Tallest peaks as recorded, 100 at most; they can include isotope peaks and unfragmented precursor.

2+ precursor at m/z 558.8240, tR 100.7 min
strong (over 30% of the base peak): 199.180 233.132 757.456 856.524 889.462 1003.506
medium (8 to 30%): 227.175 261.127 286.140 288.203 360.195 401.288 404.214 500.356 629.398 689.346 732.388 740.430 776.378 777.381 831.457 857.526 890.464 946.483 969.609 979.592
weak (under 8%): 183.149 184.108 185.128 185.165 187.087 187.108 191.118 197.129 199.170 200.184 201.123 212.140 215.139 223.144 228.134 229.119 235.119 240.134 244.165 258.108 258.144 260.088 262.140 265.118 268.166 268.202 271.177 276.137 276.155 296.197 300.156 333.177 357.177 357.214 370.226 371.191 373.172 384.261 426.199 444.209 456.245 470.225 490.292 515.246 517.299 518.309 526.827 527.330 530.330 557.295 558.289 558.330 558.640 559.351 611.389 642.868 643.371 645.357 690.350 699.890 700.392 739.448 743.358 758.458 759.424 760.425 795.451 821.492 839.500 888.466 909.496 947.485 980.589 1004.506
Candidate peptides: {"M(ox)IVQEVIIR": "99%"}
Elemental formula: C49H89N13O14S
Intensity explained: 46%
Bonds covered: 7 of 8
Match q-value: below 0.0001
Protein match: Phosphocarrier protein HPr (ptsH, Q8KAF1)
Protein positions: 1-9
Peak annotations: y2+ (288.203); y3+ (401.288); y4+ (500.356); y5+ (629.398); y6+ (757.456); y7+ (856.524); y8+ (969.609); b2+ (261.127); b3+ (360.195); y2-NH3+ (271.177); y3-NH3+ (384.261); y5-H2O+ (611.389); y6-H2O+ (739.448); y6-NH3+ (740.430); y6-H2O++ (370.226); y7-NH3+ (839.500); b2-CH4SO+ (197.129); b3-CH4SO+ (296.197); a2+ (233.132); precursor-CH4SO++ (526.827); internal EV-CO (201.123); internal VQ (228.134); internal EV (229.119); internal QE (258.108); internal VQE (357.177); internal VQEV (456.245); precursor-CH4SO++ isotope (527.330); y6+ isotope (758.458); y7+ isotope (857.526)
Likely co-fragmented peptide: LILSGDLAADK [z=2] - b2+ (227.175); y2+ (262.140); y3+ (333.177); y4+ (404.214); y5+ (517.299); y7+ (689.346); y8+ (776.378); y9+ (889.462)

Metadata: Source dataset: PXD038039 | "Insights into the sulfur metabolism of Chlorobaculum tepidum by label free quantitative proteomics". Organism of origin: Chlorobaculum tepidum TLS. Sample conditions: material: whole cell lysate; time: 20 hours post incubation. Proteolysis: trypsin. The peptide ions were fragmented by HCD.